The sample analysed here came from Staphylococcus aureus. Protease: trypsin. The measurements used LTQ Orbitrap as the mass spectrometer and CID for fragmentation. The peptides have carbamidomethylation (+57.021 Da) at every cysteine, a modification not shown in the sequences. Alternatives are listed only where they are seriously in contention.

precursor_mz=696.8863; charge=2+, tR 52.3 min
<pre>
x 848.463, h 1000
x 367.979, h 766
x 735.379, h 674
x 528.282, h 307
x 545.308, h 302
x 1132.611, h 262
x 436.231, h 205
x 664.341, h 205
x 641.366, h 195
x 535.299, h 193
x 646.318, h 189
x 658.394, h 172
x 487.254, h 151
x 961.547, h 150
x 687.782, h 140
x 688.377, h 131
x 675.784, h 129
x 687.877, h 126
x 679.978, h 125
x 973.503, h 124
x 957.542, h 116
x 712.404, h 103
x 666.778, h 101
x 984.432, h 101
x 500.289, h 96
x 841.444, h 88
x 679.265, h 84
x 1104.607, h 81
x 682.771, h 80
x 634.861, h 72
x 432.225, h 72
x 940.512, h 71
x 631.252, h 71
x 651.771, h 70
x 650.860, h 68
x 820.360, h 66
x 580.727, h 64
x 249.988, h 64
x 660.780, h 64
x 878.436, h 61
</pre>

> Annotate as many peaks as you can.
y3 436.23, y4 535.30, y5 664.34, y6 735.38, y7 848.46, y8 961.55, y10 1132.61, b4 432.23, b5 545.31, b6 658.39, b9 957.54, b10 1104.61, b5-NH3 528.28, b6-NH3 641.37, b7-NH3 712.40, b8-NH3 841.44, b9-NH3 940.51, precursor-H2O 2+ 687.88, precursor-NH3 2+ 688.38

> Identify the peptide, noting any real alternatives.
1. FLGNIIAEVFNR (0.99)

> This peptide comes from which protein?
DNA-directed RNA polymerase subunit beta' (rpoC, P0C1T4), residues 623 to 634; number of other genes with the same peptide: 1.